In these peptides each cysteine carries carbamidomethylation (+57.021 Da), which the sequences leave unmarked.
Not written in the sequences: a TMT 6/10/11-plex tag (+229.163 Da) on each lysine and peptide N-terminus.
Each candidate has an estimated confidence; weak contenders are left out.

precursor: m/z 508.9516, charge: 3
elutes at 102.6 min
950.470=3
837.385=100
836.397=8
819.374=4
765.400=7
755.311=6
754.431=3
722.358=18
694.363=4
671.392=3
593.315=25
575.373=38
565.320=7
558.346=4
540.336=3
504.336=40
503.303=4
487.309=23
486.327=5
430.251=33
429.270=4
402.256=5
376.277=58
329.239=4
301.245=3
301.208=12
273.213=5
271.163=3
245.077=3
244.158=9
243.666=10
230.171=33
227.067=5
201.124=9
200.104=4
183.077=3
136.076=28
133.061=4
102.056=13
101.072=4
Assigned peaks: 101.072: imm(Q), 102.056: imm(E), 136.076: imm(Y), 200.104: AQ internal, 227.067: ED-H2O internal, 230.171: tag ion, 244.158: y2-NH3 2+, 245.077: ED internal, 273.213: a1, 301.208: b1, 376.277: y1, 402.256: a2, 430.251: b2, 486.327: y2-H2O, 487.309: y2-NH3, 504.336: y2, 558.346: y3-NH3, 565.320: a3, 575.373: y3, 593.315: b3, 694.363: a4, 722.358: b4, 819.374: b5-H2O, 837.385: b5, 950.470: b6
Interpretation: AQ(+0.98)YEDIAQK [confident]
PTMs: deamidation on Q2; Molecular formula: C62[13C]8H111N13[15N]2O22; Mass error: +6.1 ppm; Backbone bonds with an ion: 8 of 8; Precursor neutral mass: 1523.833 Da; Stretches of unproven order: none

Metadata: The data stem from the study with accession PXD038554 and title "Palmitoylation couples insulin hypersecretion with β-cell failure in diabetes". The sample material stems from Mus musculus. Conditions of this sample: material: pancreatic islets; extract: acyl-RAC palmitoylated protein enrichment. Enzyme: trypsin. The spectra were recorded on Q Exactive HF.